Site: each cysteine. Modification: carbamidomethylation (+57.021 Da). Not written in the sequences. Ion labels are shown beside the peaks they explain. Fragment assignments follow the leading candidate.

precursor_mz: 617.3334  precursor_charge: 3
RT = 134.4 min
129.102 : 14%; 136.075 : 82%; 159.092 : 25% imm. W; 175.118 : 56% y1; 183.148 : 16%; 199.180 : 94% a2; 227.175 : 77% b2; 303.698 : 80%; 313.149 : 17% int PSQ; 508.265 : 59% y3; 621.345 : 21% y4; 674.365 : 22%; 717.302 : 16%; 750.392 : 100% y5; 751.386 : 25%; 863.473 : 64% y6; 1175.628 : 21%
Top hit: ILVFSDPSQIEIWFR
Est. probability: 99%
Not ruled out: n/a
Chemical formula: C89H132N20O23 | Precursor error: +0.5 ppm | Protein's organism: Streptococcus mutans | Stretches of unproven order: V3-Q9, W13-F14

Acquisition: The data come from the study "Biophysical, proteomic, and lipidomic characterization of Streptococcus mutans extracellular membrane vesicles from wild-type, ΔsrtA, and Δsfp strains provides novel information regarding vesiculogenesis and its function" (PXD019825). The origin of the sample is Streptococcus mutans serotype C. The sample: material: cytoplasmic membrane; medium: Terleckyj defined medium; genotype: sfp deletion. Proteolytic enzyme: trypsin. Acquired on Q Exactive HF.